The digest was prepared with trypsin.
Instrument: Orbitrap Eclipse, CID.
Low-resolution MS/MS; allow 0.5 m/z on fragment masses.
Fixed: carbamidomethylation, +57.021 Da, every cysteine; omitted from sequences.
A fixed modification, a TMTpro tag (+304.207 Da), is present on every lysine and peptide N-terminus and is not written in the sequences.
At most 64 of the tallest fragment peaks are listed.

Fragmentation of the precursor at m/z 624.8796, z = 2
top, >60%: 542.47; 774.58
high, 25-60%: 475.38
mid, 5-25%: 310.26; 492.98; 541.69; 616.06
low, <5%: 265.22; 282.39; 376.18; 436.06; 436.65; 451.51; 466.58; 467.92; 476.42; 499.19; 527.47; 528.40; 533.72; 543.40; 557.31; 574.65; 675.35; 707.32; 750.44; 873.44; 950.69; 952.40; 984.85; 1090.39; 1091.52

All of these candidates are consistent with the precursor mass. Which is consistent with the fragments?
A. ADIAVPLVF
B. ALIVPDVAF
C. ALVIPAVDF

Which one? A, ADIAVPLVF.

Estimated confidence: confident
Annotation:
| m/z | ion |
|---|---|
| 475.38 | y4 |
| 774.58 | b5 |
| 984.85 | b7 |
| 492.98 | b7(2+) |
| 616.06 | precursor-H2O(2+) |
| 476.42 | y4 13C |